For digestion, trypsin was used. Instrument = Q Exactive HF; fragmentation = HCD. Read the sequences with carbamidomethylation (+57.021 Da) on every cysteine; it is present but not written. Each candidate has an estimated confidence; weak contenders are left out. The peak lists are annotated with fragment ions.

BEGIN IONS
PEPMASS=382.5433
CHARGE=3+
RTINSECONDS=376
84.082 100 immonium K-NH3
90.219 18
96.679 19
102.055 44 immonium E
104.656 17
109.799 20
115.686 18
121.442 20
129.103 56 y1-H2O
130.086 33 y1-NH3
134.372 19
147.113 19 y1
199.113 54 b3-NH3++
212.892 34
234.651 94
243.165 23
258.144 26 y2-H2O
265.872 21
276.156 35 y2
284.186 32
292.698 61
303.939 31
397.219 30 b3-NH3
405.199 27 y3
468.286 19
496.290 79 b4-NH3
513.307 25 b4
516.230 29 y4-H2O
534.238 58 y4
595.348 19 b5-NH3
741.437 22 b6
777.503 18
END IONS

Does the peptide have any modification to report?
No modification to report.

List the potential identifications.
KREVVEEEK
Reliability: very high, 99%

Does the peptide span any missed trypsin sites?
2 missed: after K1 and R2.

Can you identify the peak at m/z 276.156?
The identity of the m/z 276.156 peak is y2: the last 2 residues (EK), charge 1+.

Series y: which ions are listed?
y1, y2, y3 and y4.

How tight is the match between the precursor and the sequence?
We calculate m/z 382.5435, so the error is -0.6 ppm.